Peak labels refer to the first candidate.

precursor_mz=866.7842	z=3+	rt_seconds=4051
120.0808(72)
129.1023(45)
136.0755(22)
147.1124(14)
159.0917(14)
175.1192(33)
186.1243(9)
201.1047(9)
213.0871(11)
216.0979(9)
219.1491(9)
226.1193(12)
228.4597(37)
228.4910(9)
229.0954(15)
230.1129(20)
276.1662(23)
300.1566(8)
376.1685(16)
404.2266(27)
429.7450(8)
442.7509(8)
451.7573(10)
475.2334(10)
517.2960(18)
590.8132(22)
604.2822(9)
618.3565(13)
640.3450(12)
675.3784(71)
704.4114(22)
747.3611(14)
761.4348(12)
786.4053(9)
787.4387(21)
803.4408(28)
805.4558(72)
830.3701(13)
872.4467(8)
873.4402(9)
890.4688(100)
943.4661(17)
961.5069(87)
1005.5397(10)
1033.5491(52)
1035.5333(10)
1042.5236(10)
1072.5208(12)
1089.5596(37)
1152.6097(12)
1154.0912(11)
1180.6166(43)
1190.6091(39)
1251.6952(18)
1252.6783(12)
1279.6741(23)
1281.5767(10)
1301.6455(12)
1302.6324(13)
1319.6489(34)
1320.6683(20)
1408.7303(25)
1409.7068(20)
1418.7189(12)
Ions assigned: 890.4688 y8 | 961.5069 y9 | 805.4558 b7 | 120.0808 imm(F) | 675.3784 y6 | 1033.5491 b9 | 1180.6166 b10 | 1190.6091 y11 | 1089.5596 y10 | 1319.6489 y12 | 175.1192 y1 | 803.4408 y7 | 404.2266 y3 | 1408.7303 b12 | 276.1662 y2 | 1279.6741 b11 | 590.8132 b10²⁺ | 704.4114 b6 | 787.4387 b7-H2O | 230.1129 int(TQ) | 1251.6952 a11 | 376.1685 int(PMF) | 618.3565 y5 | 1302.6324 y12-NH3 | 1418.7189 y13 | 1301.6455 y12-H2O | 640.3450 b11²⁺ | 475.2334 b4-NH3 | 451.7573 b8²⁺ | 604.2822 int(PMFVE) | 216.0979 int(SQ) | 873.4402 y8-NH3 | 786.4053 y7-NH3 | 442.7509 b8-H2O²⁺
ID: FRSTVLTPMFVETQASQGTLQTR (confidence 0.99)
Chemical formula: C113H184N32O36S
Intensity explained: 70%
Bond coverage: 16 of 22
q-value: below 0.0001
Protein match: DNA-dependent protein kinase catalytic subunit (PRKDC, P78527)
Order not fixed by the main ion series: F1-L6, T19-L20

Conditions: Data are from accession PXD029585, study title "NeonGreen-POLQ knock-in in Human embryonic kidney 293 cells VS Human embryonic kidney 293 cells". Organism(s): Homo sapiens. Sample details: strain: HEK-293T; material: nuclear extract; extract: mNeonGreen-Trap immunoprecipitation. The peptides result from digestion with trypsin. The spectra come from Orbitrap Exploris 480, and fragmentation was by HCD.